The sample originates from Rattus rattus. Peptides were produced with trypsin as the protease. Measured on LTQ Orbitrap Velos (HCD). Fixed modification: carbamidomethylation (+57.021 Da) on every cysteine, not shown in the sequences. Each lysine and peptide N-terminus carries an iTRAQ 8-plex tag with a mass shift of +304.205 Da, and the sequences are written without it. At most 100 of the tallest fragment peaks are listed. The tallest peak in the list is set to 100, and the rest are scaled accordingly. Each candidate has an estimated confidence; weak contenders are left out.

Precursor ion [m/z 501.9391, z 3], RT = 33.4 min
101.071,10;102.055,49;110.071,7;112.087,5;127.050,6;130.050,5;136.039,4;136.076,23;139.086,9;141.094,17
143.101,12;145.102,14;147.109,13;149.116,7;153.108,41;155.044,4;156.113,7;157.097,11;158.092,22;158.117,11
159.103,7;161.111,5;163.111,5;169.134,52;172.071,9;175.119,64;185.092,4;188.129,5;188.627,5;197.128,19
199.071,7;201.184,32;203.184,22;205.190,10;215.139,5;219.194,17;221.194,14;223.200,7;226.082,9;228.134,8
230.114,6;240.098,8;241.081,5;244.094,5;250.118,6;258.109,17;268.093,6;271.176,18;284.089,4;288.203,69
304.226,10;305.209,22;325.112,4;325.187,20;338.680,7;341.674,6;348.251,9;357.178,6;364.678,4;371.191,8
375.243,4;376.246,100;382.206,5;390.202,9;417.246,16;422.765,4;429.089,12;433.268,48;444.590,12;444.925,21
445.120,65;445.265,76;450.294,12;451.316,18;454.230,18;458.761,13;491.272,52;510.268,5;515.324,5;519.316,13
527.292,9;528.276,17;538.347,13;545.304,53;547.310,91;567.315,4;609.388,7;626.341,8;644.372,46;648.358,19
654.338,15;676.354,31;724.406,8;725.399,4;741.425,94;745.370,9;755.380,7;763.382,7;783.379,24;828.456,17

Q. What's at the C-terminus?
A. Arginine, written R.

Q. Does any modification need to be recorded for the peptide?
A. No modification to report.

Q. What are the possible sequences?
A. AGNESPVQELR (confidence 0.99)

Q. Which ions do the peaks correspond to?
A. 101.07 is Imm-Q; 102.06 is Imm-E; 112.09 is Imm-R-NH3; 157.10 is internal SP-CO; 158.09 is y(1)-NH3+; 169.13 is internal PV-CO; 172.07 is internal GN; 175.12 is y(1)+; 185.09 is internal SP; 197.13 is internal PV; 226.08 is internal NE-H2O; 228.13 is internal VQ; 230.11 is internal QE-CO; 240.10 is internal QE-H2O; 244.09 is internal NE; 258.11 is internal QE; 271.18 is y(2)-NH3+; 288.20 is y(2)+; 305.21 is intact tag; 325.19 is internal PVQ; 348.25 is a(1)+; 357.18 is internal VQE; 371.19 is internal QEL; 376.25 is b(1)+; 417.25 is y(3)+; 433.27 is b(2)+; 454.23 is internal PVQE; 519.32 is a(3)+; 527.29 is y(4)-H2O+; 528.28 is y(4)-NH3+; 545.30 is y(4)+; 547.31 is b(3)+; 567.32 is internal PVQEL; 644.37 is y(5)+; 648.36 is a(4)+; 676.35 is b(4)+; 724.41 is y(6)-NH3+; 725.40 is y(6)-NH3+ 13C; 741.43 is y(6)+; 745.37 is b(5)-H2O+; 763.38 is b(5)+; 828.46 is y(7)+

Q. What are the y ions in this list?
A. y1, y2, y3, y4, y5, y6 and y7.

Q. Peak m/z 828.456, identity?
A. The peak at m/z 828.456 is assigned to y(7)+, which represents the last 7 residues (SPVQELR), charge 1+.

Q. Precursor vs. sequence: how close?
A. Calculation gives m/z 501.9405, hence an error of -2.7 ppm.

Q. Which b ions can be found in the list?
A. b1, b2, b3, b4 and b5.